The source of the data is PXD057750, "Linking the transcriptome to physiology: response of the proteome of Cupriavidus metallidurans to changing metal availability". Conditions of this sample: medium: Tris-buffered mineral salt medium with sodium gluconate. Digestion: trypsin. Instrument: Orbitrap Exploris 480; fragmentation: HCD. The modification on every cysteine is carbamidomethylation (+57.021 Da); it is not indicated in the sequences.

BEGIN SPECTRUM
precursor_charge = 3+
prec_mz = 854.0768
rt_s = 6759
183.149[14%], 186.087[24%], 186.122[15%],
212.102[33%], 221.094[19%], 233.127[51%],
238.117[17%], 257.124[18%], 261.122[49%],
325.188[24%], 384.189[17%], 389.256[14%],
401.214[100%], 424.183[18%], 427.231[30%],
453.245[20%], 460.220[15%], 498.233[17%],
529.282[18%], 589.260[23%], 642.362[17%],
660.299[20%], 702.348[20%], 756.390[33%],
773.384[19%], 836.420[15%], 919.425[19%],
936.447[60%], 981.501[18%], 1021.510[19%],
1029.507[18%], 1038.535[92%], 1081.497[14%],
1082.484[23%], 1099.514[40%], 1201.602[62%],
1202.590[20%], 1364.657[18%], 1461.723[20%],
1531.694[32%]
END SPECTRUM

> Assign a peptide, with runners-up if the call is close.
APTFNELYYPYYGQPNLQPER (near certain)

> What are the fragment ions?
186.087 -> internal GQ, 212.102 -> internal PN, 221.094 -> internal YG, 233.127 -> internal YP-CO, 261.122 -> internal YP, 325.188 -> internal PNL, 384.189 -> y(3)-NH3, 401.214 -> y(3), 427.231 -> y(7)++, 453.245 -> internal QPNL, 460.220 -> internal PTFN, 529.282 -> y(4), 589.260 -> internal PTFNE, 642.362 -> y(5), 660.299 -> b(6), 702.348 -> internal PTFNEL, 756.390 -> y(6), 773.384 -> b(7), 836.420 -> y(7)-NH3, 919.425 -> b(8)-NH3, 936.447 -> b(8), 981.501 -> y(8), 1021.510 -> y(9)-NH3, 1038.535 -> y(9), 1081.497 -> b(9)-H2O, 1082.484 -> b(9)-NH3, 1099.514 -> b(9), 1201.602 -> y(10), 1364.657 -> y(11), 1461.723 -> y(12)

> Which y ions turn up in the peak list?
y3, y4, y5, y6, y7, y8, y9, y10, y11 and y12.

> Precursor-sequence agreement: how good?
The m/z calculates to 854.0763, so the error is +0.6 ppm.

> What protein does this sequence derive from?
Outer membrane cobalamin receptor, TonB dependent(BtuB) (btuB, Q1LJL4), residues 500 to 520.